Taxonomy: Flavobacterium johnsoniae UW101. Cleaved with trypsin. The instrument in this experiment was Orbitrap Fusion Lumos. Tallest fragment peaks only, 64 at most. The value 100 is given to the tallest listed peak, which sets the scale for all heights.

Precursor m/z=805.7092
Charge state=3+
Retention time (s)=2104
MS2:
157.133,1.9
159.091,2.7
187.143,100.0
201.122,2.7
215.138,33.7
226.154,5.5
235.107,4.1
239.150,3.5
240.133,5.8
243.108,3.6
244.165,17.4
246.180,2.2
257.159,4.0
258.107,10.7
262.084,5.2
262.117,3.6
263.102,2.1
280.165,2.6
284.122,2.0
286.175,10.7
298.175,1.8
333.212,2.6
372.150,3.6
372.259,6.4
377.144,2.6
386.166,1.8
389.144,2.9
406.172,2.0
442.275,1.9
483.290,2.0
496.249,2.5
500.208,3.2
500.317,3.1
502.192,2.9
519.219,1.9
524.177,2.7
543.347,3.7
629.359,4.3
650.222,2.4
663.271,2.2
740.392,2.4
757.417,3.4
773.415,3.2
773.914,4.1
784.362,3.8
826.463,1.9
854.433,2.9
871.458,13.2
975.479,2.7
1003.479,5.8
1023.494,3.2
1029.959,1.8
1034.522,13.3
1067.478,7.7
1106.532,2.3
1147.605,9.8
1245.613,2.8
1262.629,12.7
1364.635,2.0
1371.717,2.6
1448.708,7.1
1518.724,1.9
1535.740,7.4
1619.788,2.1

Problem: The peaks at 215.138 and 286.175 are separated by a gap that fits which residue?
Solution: Difference 71.037, in line with alanine (A) (residue mass 71.037).

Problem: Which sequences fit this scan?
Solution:
* TLAADFNM(ox)SWDLYNQEQKPK 99%

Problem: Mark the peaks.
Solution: y2 = 244.165 | y3 = 372.259 | y4 = 500.317 | y5 = 629.359 | y6 = 757.417 | y7 = 871.458 | y8 = 1034.522 | y9 = 1147.605 | y10 = 1262.629 | y11 = 1448.708 | y12 = 1535.740 | y16(2+) = 1029.959 | b2 = 215.138 | b3 = 286.175 | y2-H2O = 226.154 | y4-NH3 = 483.290 | y6-NH3 = 740.392 | y7-NH3 = 854.433 | y10-NH3 = 1245.613 | y12-NH3 = 1518.724 | a2 = 187.143 | internal DF-CO = 235.107 | internal NQ = 243.108 | internal QK = 257.159 | internal QE = 258.107 | internal NM(ox) = 262.084 | internal FN = 262.117 | internal DF = 263.102 | internal NQE = 372.150 | internal DFN = 377.144 | internal QEQ = 386.166 | internal SWD = 389.144 | internal YNQ = 406.172 | internal NQEQ = 500.208 | internal DFNM(ox) = 524.177 | immonium W = 159.091

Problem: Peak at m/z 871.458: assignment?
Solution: That peak, m/z 871.458, is y7: the last 7 residues (NQEQKPK), charge 1+.

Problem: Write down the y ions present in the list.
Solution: y2, y3, y4, y5, y6, y7, y8, y9, y10, y11, y12 and y16.

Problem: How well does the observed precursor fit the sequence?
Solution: -6.4 ppm, based on a calculated m/z of 805.7144.

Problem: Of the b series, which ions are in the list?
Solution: b2 and b3.